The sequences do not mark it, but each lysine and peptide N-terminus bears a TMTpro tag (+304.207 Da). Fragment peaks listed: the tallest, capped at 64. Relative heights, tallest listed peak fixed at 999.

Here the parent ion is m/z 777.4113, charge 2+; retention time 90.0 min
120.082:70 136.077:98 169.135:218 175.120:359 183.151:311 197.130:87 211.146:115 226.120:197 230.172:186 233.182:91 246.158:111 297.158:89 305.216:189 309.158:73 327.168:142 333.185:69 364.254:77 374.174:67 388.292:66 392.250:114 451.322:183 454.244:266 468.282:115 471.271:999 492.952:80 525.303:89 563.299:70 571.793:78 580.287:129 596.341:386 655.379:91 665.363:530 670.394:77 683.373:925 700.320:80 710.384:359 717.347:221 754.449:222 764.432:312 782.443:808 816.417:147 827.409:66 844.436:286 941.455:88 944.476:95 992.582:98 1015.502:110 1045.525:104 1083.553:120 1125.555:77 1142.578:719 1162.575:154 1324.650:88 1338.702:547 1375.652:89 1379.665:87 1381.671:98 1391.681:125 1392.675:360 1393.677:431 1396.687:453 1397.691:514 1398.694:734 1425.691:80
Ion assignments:
120.082,imm. F
175.120,y1
246.158,y2
297.158,int PQA
305.216,whole tag
364.254,a1
374.174,int PFE
392.250,b1
454.244,y4-NH3
471.271,y4
596.341,b3
710.384,b4
827.409,y7-NH3
844.436,y7
941.455,y8-NH3
1015.502,y9
1083.553,b7
1162.575,y10
First choice: SFGNPFEPQAR
Confidence: 99%
Molecular formula: C64[13C]7H105N17[15N]2O20
Monoisotopic mass: 1552.7959 Da
Error: +7.8 ppm
Matched intensity: 27%
Bonds covered: 7 of 10
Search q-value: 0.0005
Stretches of unproven order: P5-E7, P8-Q9

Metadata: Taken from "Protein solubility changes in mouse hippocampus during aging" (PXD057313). The sample material stems from Mus musculus. Recorded for this sample: run type: fraction series; material: hippocampus; fraction: 6. The digestion used trypsin. Spectra were acquired by HCD fragmentation; the instrument was Orbitrap Exploris 480.